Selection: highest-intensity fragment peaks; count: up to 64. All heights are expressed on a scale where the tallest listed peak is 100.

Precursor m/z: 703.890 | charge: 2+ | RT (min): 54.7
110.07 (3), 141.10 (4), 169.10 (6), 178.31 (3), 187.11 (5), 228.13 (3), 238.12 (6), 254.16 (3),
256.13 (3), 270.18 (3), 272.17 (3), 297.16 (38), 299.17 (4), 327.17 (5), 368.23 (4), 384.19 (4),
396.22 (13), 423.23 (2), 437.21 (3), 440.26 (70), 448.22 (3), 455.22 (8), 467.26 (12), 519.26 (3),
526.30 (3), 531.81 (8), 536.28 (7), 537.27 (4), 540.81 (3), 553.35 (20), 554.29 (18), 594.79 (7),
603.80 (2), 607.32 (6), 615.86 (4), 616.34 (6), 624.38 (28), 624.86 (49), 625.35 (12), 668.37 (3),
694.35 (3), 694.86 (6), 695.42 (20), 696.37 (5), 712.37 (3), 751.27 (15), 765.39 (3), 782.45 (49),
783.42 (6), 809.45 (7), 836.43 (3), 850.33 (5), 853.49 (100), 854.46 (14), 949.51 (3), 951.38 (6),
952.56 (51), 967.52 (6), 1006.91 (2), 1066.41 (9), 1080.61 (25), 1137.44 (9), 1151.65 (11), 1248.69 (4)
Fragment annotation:
187.11: y2 +PA
440.26: y4 +PR
553.35: y5 +L
624.38: y6 +A
695.42: y7 +A
782.45: y8 +S
853.49: y9 +A
952.56: y10 +V
1080.61: y11 +Q
540.81: y11^2
1151.65: y12 +A
624.86: y13^2 +P
668.37: y14^2 +S
256.13: b3 +ASP
327.17: b4 +A
455.22: b5 +Q
554.29: b6 +V
712.37: b8 +AS
967.52: b11 +AAL
169.10: y2-18
423.23: y4-17
531.81: y11-18^2
615.86: y13-18^2
616.34: y13-17^2
238.12: b3-18
437.21: b5-18
536.28: b6-18
537.27: b6-17
607.32: b7-18
694.35: b8-18
765.39: b9-18
836.43: b10-18
949.51: b11-18
228.13: a3
299.17: a4
526.30: a6
254.16: int. PR
297.16: int. PAQ
384.19: int. SPAQ
396.22: int. PAQV
467.26: int. PAQVA
Peptide call: ASPAQVASAALPRPA
Confidence: 0.50
Not ruled out: ASPAQVASAAIPRPA, probability 0.50
Leucine and isoleucine cannot be told apart here.

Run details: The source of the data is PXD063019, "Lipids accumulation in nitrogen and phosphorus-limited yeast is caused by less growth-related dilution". Species in the dataset: Yarrowia lipolytica and Rhodotorula toruloides. Conditions of this sample: strain: IFO0880; material: cells; method: label-free data-dependent acquisition, Orbitrap Fusion Lumos. Digested with trypsin. Which fragmentation method? HCD.